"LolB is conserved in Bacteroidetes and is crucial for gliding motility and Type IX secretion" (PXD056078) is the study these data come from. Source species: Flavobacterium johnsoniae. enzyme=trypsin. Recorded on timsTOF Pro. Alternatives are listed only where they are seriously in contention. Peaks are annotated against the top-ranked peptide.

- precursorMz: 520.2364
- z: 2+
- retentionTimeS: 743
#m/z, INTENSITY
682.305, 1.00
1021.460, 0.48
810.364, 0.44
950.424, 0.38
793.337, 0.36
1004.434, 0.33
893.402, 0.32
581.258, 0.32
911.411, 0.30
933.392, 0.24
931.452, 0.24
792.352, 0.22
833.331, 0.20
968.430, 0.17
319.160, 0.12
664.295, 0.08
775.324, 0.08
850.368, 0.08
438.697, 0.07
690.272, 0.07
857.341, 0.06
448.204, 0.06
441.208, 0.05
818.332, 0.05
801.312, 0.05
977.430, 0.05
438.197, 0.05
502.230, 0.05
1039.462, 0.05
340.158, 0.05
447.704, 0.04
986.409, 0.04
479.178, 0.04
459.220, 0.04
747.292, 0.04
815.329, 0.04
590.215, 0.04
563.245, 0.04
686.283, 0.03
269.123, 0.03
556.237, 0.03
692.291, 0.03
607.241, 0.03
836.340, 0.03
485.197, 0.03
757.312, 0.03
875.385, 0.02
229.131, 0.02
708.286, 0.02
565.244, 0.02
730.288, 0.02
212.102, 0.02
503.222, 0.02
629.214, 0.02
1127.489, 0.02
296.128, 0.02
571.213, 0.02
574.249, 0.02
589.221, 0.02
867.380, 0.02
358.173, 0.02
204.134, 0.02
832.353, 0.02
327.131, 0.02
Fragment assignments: 204.134 = y2 +GK, 319.160 = y3 +D, 581.258 = y5 +DF, 682.305 = y6 +T, 810.364 = y7 +Q, 911.411 = y8 +T, 968.430 = y9 +G, 358.173 = b4, 459.220 = b5 +T, 574.249 = b6 +D, 836.340 = b8 +FD, 563.245 = y5-H2O, 664.295 = y6-H2O, 792.352 = y7-H2O, 793.337 = y7-NH3, 893.402 = y8-H2O, 950.424 = y9-H2O, 212.102 = b3-H2O, 340.158 = b4-H2O, 441.208 = b5-H2O, 556.237 = b6-H2O, 818.332 = b8-H2O, 479.178 = internal-TDFD
Peptide candidates:
1. AGTQTDFDGK (prob. 0.99)
Precursor mass error: -3.4 ppm | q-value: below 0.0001 | Protein's organism: Flavobacterium johnsoniae | Precursor neutral mass: 1038.458 Da